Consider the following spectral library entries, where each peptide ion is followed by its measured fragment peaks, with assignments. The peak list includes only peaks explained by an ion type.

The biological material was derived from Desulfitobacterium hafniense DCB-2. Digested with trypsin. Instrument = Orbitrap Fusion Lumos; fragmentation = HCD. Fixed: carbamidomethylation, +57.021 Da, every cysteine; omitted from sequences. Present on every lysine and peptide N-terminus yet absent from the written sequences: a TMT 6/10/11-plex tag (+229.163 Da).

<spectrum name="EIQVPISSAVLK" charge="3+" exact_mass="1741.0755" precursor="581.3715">
<mz>183.1511 211.1463 228.1002 230.1726 246.1110 280.1685 298.1792 331.2216 359.2168 376.2799 444.3068 472.3020 489.3651 572.3667 588.4344 600.3615 659.4720 671.4359 699.4308 746.5046 796.4845 833.5374 909.5690 946.6218 1043.6758 1065.6233 1154.6720</mz>
<relInt>20 8 5 11 2 7 7 2 9 39 3 17 53 6 26 77 9 11 100 8 2 17 5 2 2 2 2</relInt>
<annotation>"int PI-CO" "int PI" "int SSA-H2O" "tag ion" "int SSA" "int PIS-H2O" "int PIS" "a1" "b1" "y1" "a2" "b2" "y2" "a3" "y3" "b3" "y4" "a4" "b4" "y5" "b5" "y6" "b6" "y7" "y8" "b8-H2O" "b9"</annotation>
</spectrum>
Estimated confidence: near certain

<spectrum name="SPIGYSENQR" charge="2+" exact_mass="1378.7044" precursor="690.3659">
<mz>136.0769 158.0938 175.1205 230.1723 268.1680 286.1536 289.2101 303.1804 317.2055 400.1977 417.2245 499.3496 527.3448 584.3668 633.3011 681.3611 719.4363 747.4318 796.3656 834.4646 853.3876 935.5127 963.5079 966.4727 1045.5154 1046.5005 1063.5262 1077.5514</mz>
<relInt>13 8 29 85 12 9 41 8 54 14 25 14 19 36 11 8 18 24 9 18 42 9 16 17 8 13 100 10</relInt>
<annotation>"imm Y" "y1-NH3" "y1" "tag ion" "int PIG" "y2-NH3" "a1" "y2" "b1" "y3-NH3" "y3" "a3" "b3" "b4" "y5" "parent-H2O++" "a5" "b5" "y6" "b6" "y7" "a7" "b7" "y8" "y9-H2O" "y9-NH3" "y9" "b8"</annotation>
</spectrum>
Estimated confidence: near certain

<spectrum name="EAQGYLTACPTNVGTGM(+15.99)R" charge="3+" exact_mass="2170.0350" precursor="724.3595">
<mz>133.0442 136.0769 175.1205 230.1721 313.1535 331.2209 359.2162 430.2541 473.2509 530.3188 537.2497 558.3135 615.3353 686.3632 750.4048 778.3997 787.4116 884.4651 891.4847 948.4644 974.5225 992.5336 1044.4972 1115.5342</mz>
<relInt>17 56 10 73 8 11 20 17 20 8 11 32 100 12 39 77 11 64 21 8 15 11 19 10</relInt>
<annotation>"imm C(cam)" "imm Y" "y1" "tag ion" "int PTN" "a1" "b1" "b2" "y5-CH4SO" "a3" "y5" "b3" "b4" "y7-CH4SO" "a5" "b5" "y8-CH4SO" "y9-CH4SO" "b6" "y9" "b7-H2O" "b7" "y10-CH4SO" "y11-CH4SO"</annotation>
</spectrum>
Estimated confidence: near certain